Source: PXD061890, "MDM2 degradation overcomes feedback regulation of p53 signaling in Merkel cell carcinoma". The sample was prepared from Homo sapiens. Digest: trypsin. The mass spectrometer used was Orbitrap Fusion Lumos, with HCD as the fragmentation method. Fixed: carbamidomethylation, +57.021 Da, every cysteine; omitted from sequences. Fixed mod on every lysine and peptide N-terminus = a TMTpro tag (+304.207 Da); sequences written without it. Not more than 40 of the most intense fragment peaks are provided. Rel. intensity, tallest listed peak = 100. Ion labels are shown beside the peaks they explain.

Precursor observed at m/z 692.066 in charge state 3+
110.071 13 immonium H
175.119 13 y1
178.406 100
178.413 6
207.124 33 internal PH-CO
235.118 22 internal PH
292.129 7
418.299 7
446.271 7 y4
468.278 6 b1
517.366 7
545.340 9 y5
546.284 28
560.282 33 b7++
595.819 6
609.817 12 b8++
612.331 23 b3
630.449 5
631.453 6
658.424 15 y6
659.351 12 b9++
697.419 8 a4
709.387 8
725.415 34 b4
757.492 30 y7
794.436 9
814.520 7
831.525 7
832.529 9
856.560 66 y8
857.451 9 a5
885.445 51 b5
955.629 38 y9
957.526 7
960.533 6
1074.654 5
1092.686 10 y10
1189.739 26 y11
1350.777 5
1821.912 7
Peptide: YSGLCPHVVVLVATVR 99%
Molecular formula: C88[13C]7H157N23[15N]2O24S; Monoisotopic mass: 2073.1730 Da; Explained intensity: 66%; Protein match: C-1-tetrahydrofolate synthase, cytoplasmic (MTHFD1, P11586); Organism: Homo sapiens; Residues the ladder does not order: S2-G3, A13-V15